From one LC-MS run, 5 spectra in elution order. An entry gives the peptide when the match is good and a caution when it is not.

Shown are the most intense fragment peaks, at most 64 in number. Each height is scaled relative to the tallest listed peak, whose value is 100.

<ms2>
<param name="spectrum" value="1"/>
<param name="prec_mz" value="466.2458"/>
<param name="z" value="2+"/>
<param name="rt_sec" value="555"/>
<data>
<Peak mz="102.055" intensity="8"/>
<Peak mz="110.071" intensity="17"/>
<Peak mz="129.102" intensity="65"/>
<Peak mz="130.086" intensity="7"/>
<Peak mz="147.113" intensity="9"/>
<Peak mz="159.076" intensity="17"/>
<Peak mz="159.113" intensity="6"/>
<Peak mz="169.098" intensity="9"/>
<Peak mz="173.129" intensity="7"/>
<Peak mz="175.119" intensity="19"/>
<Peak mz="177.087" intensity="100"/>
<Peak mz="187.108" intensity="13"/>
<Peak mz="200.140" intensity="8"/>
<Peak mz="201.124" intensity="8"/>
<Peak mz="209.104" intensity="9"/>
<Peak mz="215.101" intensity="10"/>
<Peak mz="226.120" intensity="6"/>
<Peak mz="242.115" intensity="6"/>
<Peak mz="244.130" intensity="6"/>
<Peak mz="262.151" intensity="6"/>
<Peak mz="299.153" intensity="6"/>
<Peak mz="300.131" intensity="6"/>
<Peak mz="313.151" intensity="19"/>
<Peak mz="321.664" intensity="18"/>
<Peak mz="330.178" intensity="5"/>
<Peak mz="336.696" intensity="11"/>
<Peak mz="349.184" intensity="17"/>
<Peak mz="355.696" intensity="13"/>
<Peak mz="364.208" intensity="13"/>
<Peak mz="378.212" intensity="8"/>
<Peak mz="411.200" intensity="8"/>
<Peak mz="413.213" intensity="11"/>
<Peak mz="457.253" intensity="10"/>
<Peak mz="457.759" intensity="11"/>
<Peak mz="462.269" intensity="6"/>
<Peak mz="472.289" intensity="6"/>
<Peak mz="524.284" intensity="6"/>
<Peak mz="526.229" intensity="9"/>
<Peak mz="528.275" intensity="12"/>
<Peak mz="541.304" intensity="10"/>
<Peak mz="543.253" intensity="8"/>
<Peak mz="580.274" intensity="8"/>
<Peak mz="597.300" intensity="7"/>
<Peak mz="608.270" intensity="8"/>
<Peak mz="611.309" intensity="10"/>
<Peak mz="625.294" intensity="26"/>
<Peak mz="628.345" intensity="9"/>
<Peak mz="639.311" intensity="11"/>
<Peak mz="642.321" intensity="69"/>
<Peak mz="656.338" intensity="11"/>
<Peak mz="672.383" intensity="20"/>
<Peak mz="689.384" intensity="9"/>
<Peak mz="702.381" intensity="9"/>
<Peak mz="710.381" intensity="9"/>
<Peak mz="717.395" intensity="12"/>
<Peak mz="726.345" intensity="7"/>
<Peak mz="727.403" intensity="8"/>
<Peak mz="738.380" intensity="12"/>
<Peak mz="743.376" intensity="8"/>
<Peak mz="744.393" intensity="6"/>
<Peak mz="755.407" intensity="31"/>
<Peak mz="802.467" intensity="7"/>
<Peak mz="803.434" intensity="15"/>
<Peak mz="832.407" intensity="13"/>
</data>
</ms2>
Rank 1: VDKNANISA [confident, 98%]
Annotated peaks:
- 177.087: y2
- 642.321: b6
- 755.407: b7
- 625.294: b6-NH3
- 313.151: b6-NH3^2+
- 321.664: b6^2+
- 159.076: y2-H2O
- 187.108: a2
- 832.407: y8
- 528.275: b5
- 717.395: y7
- 738.380: b7-NH3
- 413.213: b8-NH3^2+
- 215.101: b2
- 201.124: internal-IS
- 378.212: b7^2+
- 173.129: internal-IS-CO
- 300.131: internal-NAN
- 244.130: internal-DK

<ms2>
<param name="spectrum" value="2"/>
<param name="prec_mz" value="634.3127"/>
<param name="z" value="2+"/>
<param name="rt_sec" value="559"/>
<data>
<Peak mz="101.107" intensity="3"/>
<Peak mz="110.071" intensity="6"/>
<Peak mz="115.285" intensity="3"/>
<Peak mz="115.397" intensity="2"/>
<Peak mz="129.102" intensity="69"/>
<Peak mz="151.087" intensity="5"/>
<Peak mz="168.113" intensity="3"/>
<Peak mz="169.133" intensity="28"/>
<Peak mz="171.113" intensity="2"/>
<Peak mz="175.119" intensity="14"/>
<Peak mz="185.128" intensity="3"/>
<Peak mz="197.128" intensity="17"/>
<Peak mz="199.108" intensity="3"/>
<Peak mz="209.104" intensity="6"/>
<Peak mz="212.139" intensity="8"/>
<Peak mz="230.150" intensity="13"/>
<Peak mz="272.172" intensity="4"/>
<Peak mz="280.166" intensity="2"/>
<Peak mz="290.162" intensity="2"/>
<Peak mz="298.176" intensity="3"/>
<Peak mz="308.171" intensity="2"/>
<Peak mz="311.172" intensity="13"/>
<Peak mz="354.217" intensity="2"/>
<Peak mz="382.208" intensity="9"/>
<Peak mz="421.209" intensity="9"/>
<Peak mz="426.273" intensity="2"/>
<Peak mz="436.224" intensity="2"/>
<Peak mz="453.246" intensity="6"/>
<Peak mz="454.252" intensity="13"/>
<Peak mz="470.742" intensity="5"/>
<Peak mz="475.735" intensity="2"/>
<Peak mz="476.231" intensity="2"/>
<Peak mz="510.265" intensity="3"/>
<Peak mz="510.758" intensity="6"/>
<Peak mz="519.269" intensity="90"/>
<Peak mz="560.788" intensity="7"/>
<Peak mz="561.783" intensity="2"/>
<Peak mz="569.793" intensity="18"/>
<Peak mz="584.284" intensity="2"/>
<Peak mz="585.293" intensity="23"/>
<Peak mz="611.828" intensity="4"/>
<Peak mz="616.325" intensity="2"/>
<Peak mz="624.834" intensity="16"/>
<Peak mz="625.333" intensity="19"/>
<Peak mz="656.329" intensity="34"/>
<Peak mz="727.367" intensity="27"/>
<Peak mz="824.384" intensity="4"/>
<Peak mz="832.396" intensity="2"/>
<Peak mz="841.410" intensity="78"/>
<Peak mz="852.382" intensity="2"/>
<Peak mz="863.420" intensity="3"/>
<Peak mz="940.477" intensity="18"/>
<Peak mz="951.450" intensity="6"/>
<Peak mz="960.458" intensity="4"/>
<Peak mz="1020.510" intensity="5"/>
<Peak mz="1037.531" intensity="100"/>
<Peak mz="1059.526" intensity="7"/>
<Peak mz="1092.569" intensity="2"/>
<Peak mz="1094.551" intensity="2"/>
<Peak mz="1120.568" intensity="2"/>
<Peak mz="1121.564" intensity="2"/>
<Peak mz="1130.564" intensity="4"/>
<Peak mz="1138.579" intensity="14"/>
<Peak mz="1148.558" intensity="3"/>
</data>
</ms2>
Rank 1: HAVQC[Propionamide]TVGEPR [doubtful, 35%]
Annotated peaks:
- 175.119: y1
- 1059.526: y9
- 110.071: Imm-H
- 209.104: b2
- 1130.564: y10
- 272.172: y2
- 960.458: y8
- 832.396: y7
- 290.162: b3-H2O
- 308.171: b3

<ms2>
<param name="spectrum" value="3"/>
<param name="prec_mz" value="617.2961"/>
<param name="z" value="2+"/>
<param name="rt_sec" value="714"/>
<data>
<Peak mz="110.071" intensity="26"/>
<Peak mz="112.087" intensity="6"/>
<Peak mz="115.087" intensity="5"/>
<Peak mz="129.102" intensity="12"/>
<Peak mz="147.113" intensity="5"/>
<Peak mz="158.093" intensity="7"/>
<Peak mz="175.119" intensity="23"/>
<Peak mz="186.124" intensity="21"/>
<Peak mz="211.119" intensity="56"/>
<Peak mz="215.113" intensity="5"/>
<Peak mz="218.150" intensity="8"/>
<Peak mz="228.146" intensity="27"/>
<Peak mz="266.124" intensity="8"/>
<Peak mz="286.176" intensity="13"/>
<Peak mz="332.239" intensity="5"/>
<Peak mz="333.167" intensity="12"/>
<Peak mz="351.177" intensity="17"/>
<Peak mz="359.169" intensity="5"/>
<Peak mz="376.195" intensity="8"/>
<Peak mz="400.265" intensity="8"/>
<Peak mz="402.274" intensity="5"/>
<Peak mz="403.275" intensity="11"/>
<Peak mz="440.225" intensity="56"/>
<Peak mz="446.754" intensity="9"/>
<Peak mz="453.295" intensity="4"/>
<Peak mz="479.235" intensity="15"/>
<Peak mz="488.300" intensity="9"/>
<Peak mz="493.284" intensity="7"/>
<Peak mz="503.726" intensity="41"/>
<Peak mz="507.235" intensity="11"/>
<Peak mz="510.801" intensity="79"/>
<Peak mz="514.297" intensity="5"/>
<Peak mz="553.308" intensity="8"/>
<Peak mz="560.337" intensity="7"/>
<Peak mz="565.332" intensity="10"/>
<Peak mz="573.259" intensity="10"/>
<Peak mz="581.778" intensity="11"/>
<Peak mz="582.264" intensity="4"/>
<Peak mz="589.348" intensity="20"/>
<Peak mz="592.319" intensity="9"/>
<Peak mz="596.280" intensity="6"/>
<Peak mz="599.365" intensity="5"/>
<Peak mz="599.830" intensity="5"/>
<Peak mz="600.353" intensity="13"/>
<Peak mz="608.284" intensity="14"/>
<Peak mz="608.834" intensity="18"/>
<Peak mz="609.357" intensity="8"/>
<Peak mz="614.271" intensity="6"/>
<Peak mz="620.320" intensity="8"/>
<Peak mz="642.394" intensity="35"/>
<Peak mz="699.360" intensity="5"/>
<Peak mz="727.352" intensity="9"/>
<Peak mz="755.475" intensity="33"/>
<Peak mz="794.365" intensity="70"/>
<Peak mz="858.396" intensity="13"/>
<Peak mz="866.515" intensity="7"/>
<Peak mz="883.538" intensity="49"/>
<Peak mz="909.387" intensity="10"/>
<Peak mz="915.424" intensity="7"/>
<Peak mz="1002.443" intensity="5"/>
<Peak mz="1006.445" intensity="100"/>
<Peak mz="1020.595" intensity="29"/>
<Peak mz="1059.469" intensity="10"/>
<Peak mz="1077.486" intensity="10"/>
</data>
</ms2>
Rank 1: ARPDC[Propionamide]IMGSGR [fairly confident, 90%]
Annotated peaks:
- 1006.445: y9
- 794.365: y7
- 211.119: b2-NH3
- 440.225: b4
- 503.726: y9^2+
- 228.146: b2
- 175.119: y1
- 608.284: prec-H2O^2+
- 858.396: b7
- 507.235: y5
- 581.778: y10^2+
- 1059.469: b10
- 573.259: y10-NH3^2+
- 909.387: y8
- 727.352: b6
- 376.195: y4
- 620.320: y6
- 915.424: b8
- 158.093: y1-NH3
- 614.271: b5
- 112.087: Imm-R-NH3
- 215.113: y2-NH3
- 699.360: a6
- 1002.443: b9
- 359.169: y4-NH3

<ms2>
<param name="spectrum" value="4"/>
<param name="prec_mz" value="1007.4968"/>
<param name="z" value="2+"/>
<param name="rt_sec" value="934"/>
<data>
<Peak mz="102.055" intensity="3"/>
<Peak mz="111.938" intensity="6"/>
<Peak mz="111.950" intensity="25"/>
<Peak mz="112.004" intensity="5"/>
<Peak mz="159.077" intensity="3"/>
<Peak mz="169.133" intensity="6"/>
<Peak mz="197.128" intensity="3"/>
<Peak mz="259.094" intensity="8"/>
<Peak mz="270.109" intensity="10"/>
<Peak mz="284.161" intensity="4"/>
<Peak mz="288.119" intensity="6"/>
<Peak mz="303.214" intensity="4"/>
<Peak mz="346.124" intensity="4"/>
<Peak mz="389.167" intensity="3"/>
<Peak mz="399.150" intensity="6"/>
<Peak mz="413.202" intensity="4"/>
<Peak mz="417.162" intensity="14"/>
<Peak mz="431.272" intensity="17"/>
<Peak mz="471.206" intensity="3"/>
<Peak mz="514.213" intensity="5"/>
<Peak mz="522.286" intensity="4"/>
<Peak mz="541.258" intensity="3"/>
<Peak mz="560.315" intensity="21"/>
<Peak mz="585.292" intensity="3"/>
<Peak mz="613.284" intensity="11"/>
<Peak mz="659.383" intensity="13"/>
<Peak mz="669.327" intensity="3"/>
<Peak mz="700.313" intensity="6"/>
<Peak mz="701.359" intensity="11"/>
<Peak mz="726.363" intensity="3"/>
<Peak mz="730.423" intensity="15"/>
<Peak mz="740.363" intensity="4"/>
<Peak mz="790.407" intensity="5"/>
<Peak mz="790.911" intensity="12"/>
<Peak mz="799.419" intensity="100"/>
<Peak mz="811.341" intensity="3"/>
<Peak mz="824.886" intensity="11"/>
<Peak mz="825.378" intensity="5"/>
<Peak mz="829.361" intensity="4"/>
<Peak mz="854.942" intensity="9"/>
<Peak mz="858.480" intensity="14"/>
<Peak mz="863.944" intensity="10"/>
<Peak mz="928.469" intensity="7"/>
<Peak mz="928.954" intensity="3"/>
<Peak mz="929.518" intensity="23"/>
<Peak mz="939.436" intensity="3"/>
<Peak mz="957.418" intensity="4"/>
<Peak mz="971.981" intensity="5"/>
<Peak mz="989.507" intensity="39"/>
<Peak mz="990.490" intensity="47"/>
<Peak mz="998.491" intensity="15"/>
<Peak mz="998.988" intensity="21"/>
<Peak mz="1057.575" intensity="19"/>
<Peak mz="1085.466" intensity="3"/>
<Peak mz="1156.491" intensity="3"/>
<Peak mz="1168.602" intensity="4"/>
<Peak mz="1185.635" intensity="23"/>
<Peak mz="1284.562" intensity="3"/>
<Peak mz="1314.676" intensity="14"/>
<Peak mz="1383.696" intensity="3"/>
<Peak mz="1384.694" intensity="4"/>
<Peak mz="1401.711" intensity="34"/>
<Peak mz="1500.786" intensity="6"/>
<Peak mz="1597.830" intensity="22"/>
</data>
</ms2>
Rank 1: ASEEPVSEQQAQAVEGARK [confident, 99%]
Annotated peaks:
- 799.419: y15^2+
- 1401.711: y13
- 929.518: y9
- 1185.635: y11
- 1597.830: y15
- 998.988: prec-NH3^2+
- 560.315: y5
- 1057.575: y10
- 431.272: y4
- 730.423: y7
- 998.491: prec-H2O^2+
- 417.162: b4
- 858.480: y8
- 1314.676: y12
- 659.383: y6
- 790.911: y15-NH3^2+
- 701.359: y13^2+
- 613.284: b6
- 863.944: y16^2+
- 270.109: b3-H2O
- 854.942: y16-H2O^2+
- 259.094: internal-EE
- 928.469: y17^2+
- 288.119: b3
- 700.313: b7
- 1500.786: y14
- 399.150: b4-H2O
- 169.133: internal-PV-CO
- 971.981: y18^2+
- 514.213: b5
- 790.407: y15-H2O^2+
- 413.202: internal-EPVS
- 284.161: internal-PVS
- 829.361: b8
- 303.214: y2
- 346.124: internal-SEE
- 957.418: b9
- 1384.694: y13-NH3
- 1168.602: y11-NH3
- 585.292: a6
- 197.128: internal-PV
- 389.167: a4
- 159.077: b2
- 1085.466: b10
- 811.341: b8-H2O
- 541.258: internal-PVSEQ
- 102.055: Imm-E
- 1284.562: b12
- 1383.696: y13-H2O

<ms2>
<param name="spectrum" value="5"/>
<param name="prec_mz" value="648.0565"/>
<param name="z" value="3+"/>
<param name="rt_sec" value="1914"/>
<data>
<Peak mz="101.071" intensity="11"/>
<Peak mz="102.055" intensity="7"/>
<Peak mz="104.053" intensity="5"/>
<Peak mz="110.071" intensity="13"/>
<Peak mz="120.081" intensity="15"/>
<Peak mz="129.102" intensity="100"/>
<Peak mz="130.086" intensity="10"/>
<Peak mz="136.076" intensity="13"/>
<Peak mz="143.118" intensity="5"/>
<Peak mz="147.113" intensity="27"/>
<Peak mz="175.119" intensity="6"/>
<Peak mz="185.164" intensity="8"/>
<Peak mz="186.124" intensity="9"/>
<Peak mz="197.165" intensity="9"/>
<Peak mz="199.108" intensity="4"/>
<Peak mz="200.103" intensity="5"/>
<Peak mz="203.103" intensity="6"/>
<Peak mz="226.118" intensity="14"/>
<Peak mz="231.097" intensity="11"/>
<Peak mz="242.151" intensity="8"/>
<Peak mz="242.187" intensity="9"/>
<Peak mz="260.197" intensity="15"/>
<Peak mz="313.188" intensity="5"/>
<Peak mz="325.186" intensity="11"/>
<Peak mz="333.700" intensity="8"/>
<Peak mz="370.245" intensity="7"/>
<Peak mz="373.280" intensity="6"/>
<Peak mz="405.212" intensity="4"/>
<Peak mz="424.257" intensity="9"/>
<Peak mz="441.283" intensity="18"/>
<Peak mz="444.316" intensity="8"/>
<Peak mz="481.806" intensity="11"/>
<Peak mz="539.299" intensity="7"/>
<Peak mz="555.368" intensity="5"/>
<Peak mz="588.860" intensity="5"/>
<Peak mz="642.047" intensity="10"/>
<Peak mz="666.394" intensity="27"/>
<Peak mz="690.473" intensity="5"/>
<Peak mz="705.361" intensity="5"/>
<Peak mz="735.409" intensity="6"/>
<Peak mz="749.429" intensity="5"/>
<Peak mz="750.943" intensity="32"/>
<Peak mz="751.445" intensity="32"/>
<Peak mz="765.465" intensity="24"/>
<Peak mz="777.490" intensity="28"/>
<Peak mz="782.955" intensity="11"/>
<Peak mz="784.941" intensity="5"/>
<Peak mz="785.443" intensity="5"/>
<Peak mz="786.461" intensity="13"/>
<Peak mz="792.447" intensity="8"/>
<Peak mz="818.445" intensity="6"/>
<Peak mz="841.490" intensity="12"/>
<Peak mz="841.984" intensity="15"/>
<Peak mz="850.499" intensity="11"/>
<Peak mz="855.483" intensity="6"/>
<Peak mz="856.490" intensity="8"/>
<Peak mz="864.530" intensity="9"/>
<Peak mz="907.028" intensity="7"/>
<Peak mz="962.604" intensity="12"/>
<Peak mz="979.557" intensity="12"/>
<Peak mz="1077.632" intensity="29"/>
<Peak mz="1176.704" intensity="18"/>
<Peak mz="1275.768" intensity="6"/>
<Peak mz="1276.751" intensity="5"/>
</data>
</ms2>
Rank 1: KIQAPQVVDGKSFVALLK as its M+1 isotope [confident, 99%]
Annotated peaks:
- 129.102: y1-H2O
- 751.445: y14^2+ 13C
- 750.943: y14^2+
- 1077.632: y10
- 777.490: y7
- 666.394: b6
- 147.113: y1
- 765.465: b7
- 441.283: b4
- 1176.704: y11
- 120.081: Imm-F
- 260.197: y2
- 841.984: y16-NH3^2+
- 226.118: internal-PQ
- 786.461: y15^2+
- 962.604: y9
- 841.490: b16^2+
- 979.557: b9
- 325.186: b6-NH3^2+
- 481.806: y9^2+
- 850.499: y16^2+
- 101.071: Imm-Q
- 642.047: prec-NH3^3+
- 130.086: y1-NH3
- 186.124: internal-GK
- 424.257: b4-NH3
- 864.530: b8
- 242.187: b2
- 242.151: internal-IQ
- 444.316: y4
- 333.700: b6^2+
- 907.028: y17^2+
- 370.245: b3
- 1275.768: y12
- 373.280: y3
- 785.443: b15^2+ 13C
- 200.103: internal-QA
- 784.941: b15^2+
- 588.860: y11^2+
- 749.429: b14^2+
- 313.188: internal-IQA
- 405.212: internal-SFVA

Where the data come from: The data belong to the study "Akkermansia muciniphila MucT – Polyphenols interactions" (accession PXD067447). Species sampled: Akkermansia muciniphila ATCC BAA-835. The sample: strain: MucT (ATCC BAA-835); material: cells; medium: basal medium; treatment: vehicle control; time: 12 h. enzyme=trypsin. Acquired on Orbitrap Exploris 480 with HCD.